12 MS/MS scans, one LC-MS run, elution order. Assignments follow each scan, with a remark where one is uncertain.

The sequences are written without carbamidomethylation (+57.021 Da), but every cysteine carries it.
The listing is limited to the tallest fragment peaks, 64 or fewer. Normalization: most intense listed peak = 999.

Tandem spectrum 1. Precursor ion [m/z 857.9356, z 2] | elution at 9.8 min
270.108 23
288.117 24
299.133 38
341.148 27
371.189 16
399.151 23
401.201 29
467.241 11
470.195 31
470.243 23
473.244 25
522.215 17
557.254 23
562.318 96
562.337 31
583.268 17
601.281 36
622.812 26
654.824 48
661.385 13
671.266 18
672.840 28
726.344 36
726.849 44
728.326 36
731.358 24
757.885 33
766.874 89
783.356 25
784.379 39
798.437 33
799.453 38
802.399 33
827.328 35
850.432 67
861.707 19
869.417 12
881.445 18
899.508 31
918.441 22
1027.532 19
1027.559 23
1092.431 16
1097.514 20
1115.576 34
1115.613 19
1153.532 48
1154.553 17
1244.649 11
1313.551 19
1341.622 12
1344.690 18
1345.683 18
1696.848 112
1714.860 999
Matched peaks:
mz,ion
562.318,y5
661.385,y6 +V
798.437,y7 +H
899.508,y8 +T
1027.559,y10 +GA
1344.690,y13 +TES
672.840,y13^2
371.189,b4
601.281,b6 +TE
1153.532,b12
1341.622,b14 +ST
583.268,b6-H2O
726.344,b15-H2O^2
1714.860,prec
726.849,b15-H2O^2 13C
1345.683,y13 13C
Proposed sequence: LAADTESGATHVSTQVK (near certain, 99%)
Error: +1.9 ppm | Share of listed intensity explained: 56%

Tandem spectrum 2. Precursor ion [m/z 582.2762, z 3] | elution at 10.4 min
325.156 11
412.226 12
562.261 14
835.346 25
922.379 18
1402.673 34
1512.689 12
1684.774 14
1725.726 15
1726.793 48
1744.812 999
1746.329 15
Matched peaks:
mz,ion
412.226,y7^2
1402.673,y12
835.346,b7
922.379,b8 +S
325.156,b3-H2O
1744.812,prec
Proposed sequence: (+42.01)-GDKTEFDSPHNQISK (toss-up, 60%)

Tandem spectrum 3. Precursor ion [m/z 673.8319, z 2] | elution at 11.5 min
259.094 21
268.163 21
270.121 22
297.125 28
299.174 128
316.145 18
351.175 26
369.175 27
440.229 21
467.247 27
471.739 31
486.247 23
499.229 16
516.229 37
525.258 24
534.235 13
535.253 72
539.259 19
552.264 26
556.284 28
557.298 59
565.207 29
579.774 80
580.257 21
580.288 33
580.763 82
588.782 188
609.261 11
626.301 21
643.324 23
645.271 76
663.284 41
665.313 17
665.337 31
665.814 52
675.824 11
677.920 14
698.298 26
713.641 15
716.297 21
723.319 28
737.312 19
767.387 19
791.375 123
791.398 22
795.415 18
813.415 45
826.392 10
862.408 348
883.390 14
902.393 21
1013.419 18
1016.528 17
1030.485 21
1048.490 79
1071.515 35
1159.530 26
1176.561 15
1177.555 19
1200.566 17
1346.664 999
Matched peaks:
mz,ion
534.235,y4
663.284,y5 +E
791.375,y6 +K
862.408,y7 +A
1048.490,y8 +W
1176.561,y9 +Q
588.782,y9^2
299.174,b3 +GIQ
556.284,b5 +WA
813.415,b7 +KE
471.739,b8^2 +E
1071.515,b9 +E
1200.566,b10 +E
516.229,y4-H2O
645.271,y5-H2O
1030.485,y8-H2O
1159.530,y9-NH3
579.774,y9-H2O^2
580.257,y9-NH3^2
467.247,b4-H2O
539.259,b5-NH3
795.415,b7-H2O
665.313,prec-NH3^2
1346.664,prec
259.094,EE internal
1177.555,y9 13C
Proposed sequence: GIQWAKEEEEK (near certain, 99%)
Error: -1.6 ppm | Share of listed intensity explained: 73%

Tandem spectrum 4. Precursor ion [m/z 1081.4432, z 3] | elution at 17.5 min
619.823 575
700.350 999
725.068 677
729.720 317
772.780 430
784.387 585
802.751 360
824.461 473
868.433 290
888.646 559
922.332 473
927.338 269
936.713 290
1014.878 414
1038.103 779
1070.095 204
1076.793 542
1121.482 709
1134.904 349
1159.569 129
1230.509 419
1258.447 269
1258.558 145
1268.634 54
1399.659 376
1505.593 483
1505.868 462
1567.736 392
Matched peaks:
mz,ion
1399.659,y15
700.350,y15^2
1567.736,y17 +PA
784.387,y17^2
927.338,b9
1505.593,b32^2
868.433,y8-H2O
1121.482,y24-NH3^2
Proposed sequence: M(+15.99)YQGAGGDMGGAM(+15.99)DDDAPAPSGGSGAGPKIEEVD (long shot, 30%) / MYQGAGGDM(+15.99)GGAM(+15.99)DDDAPAPSGGSGAGPKIEEVD (long shot, 20%) / M(+15.99)YQGAGGDM(+15.99)GGAMDDDAPAPSGGSGAGPKIEEVD (long shot, 5%)
Too few site-determining ions to place the modification firmly.

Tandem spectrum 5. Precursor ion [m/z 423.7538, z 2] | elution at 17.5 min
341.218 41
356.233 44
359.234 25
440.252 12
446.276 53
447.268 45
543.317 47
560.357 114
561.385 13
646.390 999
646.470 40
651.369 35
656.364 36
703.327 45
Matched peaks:
mz,ion
359.234,y3 +IAR
446.276,y4 +S
646.390,y6 +SL
Proposed sequence: LSSLSIAR (toss-up, 45%) / LSSLSLAR (toss-up, 45%)
Leucine and isoleucine cannot be told apart here.

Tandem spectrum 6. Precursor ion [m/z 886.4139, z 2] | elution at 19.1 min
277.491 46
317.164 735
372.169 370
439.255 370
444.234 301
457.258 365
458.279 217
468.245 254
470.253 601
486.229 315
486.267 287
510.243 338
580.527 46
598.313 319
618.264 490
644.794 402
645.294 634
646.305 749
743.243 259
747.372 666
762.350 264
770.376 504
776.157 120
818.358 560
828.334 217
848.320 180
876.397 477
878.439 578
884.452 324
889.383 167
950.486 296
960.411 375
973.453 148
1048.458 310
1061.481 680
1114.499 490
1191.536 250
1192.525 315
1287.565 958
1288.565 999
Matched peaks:
mz,ion
646.305,y6
818.358,y8 +GD
889.383,y9 +A
960.411,y10 +A
1061.481,y11 +T
1287.565,y13 +PE
1288.565,y13 13C
Proposed sequence: EELLPETAAGDGEESPK (very likely, 90%)
Error: -1.5 ppm | Share of listed intensity explained: 28%

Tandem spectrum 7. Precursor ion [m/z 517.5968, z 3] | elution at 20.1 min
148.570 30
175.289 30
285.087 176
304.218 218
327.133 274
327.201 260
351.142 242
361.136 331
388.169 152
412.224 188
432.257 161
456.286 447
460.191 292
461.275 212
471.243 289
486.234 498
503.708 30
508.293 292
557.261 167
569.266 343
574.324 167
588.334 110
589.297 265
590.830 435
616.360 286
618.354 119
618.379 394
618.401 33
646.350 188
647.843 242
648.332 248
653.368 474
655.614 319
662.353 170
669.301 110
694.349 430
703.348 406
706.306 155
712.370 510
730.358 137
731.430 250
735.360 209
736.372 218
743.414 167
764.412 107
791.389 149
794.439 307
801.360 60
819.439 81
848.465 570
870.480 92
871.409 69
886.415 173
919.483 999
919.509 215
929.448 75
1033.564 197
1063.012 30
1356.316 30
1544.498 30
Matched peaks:
mz,ion
432.257,y3 +EKR
648.332,y5 +SE
735.360,y6 +S
919.483,y8 +AL
703.348,b7
Proposed sequence: GAENFIALSSEEKR (very likely, 90%)
Error: -3.3 ppm | Share of listed intensity explained: 15%

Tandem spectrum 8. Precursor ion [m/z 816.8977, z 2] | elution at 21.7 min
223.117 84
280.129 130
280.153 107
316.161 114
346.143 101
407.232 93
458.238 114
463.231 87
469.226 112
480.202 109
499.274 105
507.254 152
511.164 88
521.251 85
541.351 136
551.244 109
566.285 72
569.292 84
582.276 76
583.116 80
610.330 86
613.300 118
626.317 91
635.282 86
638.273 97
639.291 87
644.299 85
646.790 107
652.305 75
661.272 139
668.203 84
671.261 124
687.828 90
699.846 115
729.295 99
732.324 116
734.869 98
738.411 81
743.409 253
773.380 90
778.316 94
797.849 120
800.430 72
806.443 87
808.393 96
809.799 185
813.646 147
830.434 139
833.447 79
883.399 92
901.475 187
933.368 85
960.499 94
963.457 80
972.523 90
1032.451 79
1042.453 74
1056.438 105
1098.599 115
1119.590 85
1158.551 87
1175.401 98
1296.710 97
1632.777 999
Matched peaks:
mz,ion
541.351,y5
743.409,y7 +SD
830.434,y8 +S
901.475,y9 +A
972.523,y10 +A
699.846,y14^2
661.272,b6
732.324,b7 +A
626.317,y13-H2O^2
346.143,b3-H2O
808.393,prec-NH3^2
Proposed sequence: FSEPAEAASSDPLVGR (very likely, 90%)
Error: +1.1 ppm | Share of listed intensity explained: 19%

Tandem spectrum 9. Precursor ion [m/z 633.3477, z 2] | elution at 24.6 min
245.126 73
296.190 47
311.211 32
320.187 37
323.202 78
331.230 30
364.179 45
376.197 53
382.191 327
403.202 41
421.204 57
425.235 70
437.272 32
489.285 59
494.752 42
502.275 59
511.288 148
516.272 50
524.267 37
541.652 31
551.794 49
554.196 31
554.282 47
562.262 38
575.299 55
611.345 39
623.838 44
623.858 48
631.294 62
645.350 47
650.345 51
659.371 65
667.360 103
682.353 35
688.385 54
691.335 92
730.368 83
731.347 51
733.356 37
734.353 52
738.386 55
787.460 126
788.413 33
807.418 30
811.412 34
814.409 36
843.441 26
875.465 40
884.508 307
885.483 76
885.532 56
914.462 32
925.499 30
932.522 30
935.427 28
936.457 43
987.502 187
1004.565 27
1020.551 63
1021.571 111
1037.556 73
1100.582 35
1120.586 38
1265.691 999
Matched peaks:
mz,ion
331.230,y3 +LAK
575.299,y5 +DE
688.385,y6 +I
787.460,y7 +V
884.508,y8 +P
1021.571,y9 +H
511.288,y9^2
382.191,b3 +MIH
502.275,y9-H2O^2
364.179,b3-H2O
788.413,b7-H2O
1265.691,prec
554.282,PVIDE internal
Proposed sequence: MIHPVIDELAK (near certain, 99%)
Error: -3.2 ppm | Share of listed intensity explained: 47%

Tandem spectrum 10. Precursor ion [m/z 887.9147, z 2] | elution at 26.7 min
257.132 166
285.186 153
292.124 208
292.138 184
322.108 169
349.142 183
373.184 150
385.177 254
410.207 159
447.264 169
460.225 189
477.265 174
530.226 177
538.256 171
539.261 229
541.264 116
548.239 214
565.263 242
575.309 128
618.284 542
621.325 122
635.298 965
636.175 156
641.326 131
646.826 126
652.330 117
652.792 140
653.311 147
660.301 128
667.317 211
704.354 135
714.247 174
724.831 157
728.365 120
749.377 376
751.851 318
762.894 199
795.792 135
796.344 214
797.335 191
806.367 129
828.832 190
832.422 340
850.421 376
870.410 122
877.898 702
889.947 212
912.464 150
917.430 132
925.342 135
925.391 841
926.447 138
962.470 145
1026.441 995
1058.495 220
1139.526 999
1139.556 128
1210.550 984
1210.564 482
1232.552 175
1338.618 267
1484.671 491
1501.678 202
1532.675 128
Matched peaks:
mz,ion
538.256,y4
667.317,y5 +E
796.344,y6 +E
925.391,y7 +E
1026.441,y8 +T
1139.526,y9 +L
1210.564,y10 +A
1338.618,y11 +Q
1501.678,y12 +Y
565.263,b5
749.377,b7 +AL
850.421,b8 +T
1484.671,y12-NH3
548.239,b5-NH3
618.284,b6-H2O
832.422,b8-H2O
Proposed sequence: SSVYQALTEEEYEAR (near certain, 99%)
Error: +5.1 ppm | Share of listed intensity explained: 41%

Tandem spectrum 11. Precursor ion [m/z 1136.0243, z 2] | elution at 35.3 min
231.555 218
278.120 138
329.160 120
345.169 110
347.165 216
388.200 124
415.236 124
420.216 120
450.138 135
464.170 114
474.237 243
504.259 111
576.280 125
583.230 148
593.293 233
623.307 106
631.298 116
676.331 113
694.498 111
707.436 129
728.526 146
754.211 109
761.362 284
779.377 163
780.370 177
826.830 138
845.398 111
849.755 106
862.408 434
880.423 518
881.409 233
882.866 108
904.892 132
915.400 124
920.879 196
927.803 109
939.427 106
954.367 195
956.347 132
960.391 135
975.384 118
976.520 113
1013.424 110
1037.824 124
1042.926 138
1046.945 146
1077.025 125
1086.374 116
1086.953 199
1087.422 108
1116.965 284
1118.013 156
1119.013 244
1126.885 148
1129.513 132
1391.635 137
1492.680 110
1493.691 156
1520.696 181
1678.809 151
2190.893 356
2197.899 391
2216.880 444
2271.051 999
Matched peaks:
mz,ion
623.307,y5
1391.635,y13
1492.680,y14 +T
593.293,b6
779.377,b7 +W
880.423,b8 +T
1520.696,b14
881.409,y16-H2O^2
474.237,b5-H2O
761.362,b7-H2O
862.408,b8-H2O
2271.051,prec
1493.691,y14 13C
Proposed sequence: FVSSATWTPDEADIAGEEFAK (very likely, 90%)
Error: -1.7 ppm | Share of listed intensity explained: 32%

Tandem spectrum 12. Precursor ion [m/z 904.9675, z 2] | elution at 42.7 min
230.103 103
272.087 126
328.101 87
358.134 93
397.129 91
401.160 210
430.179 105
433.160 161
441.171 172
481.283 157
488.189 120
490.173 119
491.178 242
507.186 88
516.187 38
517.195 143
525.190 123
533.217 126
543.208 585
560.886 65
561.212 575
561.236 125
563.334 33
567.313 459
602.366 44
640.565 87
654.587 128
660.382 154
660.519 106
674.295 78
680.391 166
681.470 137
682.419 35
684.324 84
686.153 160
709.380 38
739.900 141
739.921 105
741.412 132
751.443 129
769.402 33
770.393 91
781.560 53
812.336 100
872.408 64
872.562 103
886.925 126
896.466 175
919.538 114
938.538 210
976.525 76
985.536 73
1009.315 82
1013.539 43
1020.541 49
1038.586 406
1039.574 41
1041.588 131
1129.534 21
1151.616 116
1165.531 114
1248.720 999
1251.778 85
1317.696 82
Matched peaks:
mz,ion
567.313,y5
680.391,y6 +L
751.443,y7 +A
1038.586,y10 +TSV
1248.720,y12 +PI
660.382,y13^2 +A
433.160,b4
490.173,b5 +G
561.212,b6 +A
872.408,b9 +PIT
1129.534,b12 +SVA
919.538,y9-H2O
543.208,b6-H2O
533.217,a6
896.466,prec-NH3^2
Proposed sequence: SDETGAPITSVALSSVFK (very likely, 90%)
Error: +0.0 ppm | Share of listed intensity explained: 46%

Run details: The sample derives from Nicotiana benthamiana. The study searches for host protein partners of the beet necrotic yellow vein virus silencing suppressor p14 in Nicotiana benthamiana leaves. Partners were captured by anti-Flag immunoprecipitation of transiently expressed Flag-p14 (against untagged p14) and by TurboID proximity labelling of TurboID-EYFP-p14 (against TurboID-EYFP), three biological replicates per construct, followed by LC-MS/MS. The sample: material: leaf; treatment: TurboID-EYFP-p14 (bait); extract: streptavidin enrichment of biotinylated proteins; dose: 200 µM biotin; time: 40 h post-infiltration plus 6 h biotin; method: timsTOF Pro 2, DDA. The sample was digested using trypsin.